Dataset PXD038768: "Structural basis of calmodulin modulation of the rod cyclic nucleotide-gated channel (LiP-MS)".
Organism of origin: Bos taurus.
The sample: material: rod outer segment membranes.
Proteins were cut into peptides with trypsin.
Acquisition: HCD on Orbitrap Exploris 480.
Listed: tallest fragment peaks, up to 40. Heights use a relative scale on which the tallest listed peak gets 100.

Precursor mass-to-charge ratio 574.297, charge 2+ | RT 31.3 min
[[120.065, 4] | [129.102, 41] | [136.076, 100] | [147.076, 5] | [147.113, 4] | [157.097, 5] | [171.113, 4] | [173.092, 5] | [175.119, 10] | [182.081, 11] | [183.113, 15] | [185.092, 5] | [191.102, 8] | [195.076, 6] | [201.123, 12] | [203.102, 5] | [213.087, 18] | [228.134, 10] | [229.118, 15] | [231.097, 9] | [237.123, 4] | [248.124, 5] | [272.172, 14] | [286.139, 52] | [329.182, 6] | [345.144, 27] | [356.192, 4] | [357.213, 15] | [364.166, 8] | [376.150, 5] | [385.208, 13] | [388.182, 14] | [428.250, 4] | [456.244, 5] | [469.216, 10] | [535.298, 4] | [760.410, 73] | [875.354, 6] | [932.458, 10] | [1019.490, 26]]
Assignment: KSGDPQFGGVR (0.99)
Modified residues: none; Monoisotopic mass: 1146.5782 Da; Share of listed intensity explained: 23%; Cleavages seen: 5 of 10; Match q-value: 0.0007; Species: Bos taurus; Measured neutral mass: 1146.579 Da; Peptide ends: one end was not made by the enzyme
Peak annotations: y1 175.119 | b4 388.182 | y5 535.298 | y7 760.410 | y9 932.458 | y10 1019.490